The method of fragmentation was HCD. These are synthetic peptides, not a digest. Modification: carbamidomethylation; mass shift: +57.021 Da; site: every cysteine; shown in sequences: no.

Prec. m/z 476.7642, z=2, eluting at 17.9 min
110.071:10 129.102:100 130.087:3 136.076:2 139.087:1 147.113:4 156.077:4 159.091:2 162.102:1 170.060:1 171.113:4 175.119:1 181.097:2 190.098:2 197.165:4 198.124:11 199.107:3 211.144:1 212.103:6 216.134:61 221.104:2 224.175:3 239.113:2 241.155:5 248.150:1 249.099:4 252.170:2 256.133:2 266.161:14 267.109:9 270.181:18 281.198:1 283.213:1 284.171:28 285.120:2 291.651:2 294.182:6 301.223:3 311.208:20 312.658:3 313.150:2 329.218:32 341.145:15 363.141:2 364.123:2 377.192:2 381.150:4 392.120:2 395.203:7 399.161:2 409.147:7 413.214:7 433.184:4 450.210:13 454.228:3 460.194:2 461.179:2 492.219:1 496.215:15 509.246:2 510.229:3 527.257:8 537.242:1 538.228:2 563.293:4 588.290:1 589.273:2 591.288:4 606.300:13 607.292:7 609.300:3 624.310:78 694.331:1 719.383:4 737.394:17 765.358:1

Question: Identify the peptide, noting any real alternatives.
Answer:
#1 SKIPNEHK, 99%

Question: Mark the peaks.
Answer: 110.071: imm H | 129.102: y(1)-18 | 130.087: y(1)-17 | 147.113: y(1) | 198.124: b(2)-18 | 199.107: b(2)-17 | 211.144: int(IP) | 212.103: int(PN) | 216.134: b(2) | 239.113: int(EH-28) | 249.099: int(EH-18) | 266.161: y(2)-18 | 267.109: int(EH) | 284.171: y(2) | 301.223: a(3) | 311.208: b(3)-18 | 312.658: y(5)^2 | 329.218: b(3) | 341.145: int(PNE) | 363.141: int(NEH-18) | 381.150: int(NEH) | 395.203: y(3)-18 | 413.214: y(3) | 454.228: int(IPNE) | 509.246: y(4)-18 | 510.229: y(4)-17 | 527.257: y(4) | 606.300: y(5)-18 | 624.310: y(5) | 719.383: y(6)-18 | 737.394: y(6)

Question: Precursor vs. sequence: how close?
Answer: The theoretical m/z is 476.7642, which gives an error of +0.1 ppm.

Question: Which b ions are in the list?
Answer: b2 and b3.

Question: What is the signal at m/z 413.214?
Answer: That's y(3) at m/z 413.214, in other words the last 3 residues (EHK), charge 1+.

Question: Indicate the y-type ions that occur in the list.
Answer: y1, y2, y3, y4, y5 and y6.